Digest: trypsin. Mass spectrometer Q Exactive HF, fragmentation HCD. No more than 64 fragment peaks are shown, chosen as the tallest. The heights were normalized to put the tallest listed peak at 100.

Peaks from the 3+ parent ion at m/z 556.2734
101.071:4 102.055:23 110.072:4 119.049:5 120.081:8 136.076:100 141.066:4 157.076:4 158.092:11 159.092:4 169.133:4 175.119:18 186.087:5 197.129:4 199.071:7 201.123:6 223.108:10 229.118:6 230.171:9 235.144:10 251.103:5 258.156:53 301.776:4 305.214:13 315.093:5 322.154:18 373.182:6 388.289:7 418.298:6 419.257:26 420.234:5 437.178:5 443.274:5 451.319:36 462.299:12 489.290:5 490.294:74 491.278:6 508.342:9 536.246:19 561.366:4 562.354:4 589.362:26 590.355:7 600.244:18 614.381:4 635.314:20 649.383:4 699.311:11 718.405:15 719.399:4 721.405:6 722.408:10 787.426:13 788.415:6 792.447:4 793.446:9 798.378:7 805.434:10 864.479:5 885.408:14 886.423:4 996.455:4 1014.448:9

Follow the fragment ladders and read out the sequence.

With m/z 556.2734 and charge 3+, the precursor has a neutral mass of 1665.798 Da.

Start at 19.018 (water plus a proton) and follow the y series from the C-terminus:
y1 175.119: +156.101 = R
y2 322.154: +147.035 = M(+15.99)
y3 437.178: +115.024 = D
y4 600.244: +163.066 = Y
y5 699.311: +99.067 = V
The last y ion falls 967.49 short of MH+, which corresponds to unidentified residues

b fragments, read from the N-terminus, starting with one proton (1.007):
b1 419.257: +418.250 = N with the terminal +304.21
b2 490.294: +71.037 = A
b3 589.362: +99.068 = V
b4 718.405: +129.043 = E
b5 805.434: +87.029 = S

From b 805.434, y 699.311 and the neutral mass: 163.07 = Y

The peptide matched here is (tmtpro)-NAVESYVYDM(ox)R; its mass is calculated as 1665.799 Da.

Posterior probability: 99%
Marked peaks:
| m/z | ion |
|---|---|
| 136.076 | immonium Y |
| 490.294 | b2+ |
| 258.156 | y2-CH4SO+ |
| 419.257 | b1+ |
| 589.362 | b3+ |
| 102.055 | immonium E |
| 635.314 | y5-CH4SO+ |
| 536.246 | y4-CH4SO+ |
| 175.119 | y1+ |
| 322.154 | y2+ |
| 600.244 | y4+ |
| 718.405 | b4+ |
| 885.408 | y7-CH4SO+ |
| 305.214 | tag ion |
| 787.426 | b5-H2O+ |
| 462.299 | a2+ |
| 699.311 | y5+ |
| 158.092 | y1-NH3+ |
| 805.434 | b5+ |
| 223.108 | internal SY-CO |
| 1014.448 | y8-CH4SO+ |
| 798.378 | y6-CH4SO+ |
| 201.123 | internal VE-CO |
| 373.182 | y3-CH4SO+ |
| 229.118 | internal VE |
| 788.415 | b5-NH3+ |
| 437.178 | y3+ |
| 251.103 | internal SY |
| 561.366 | a3+ |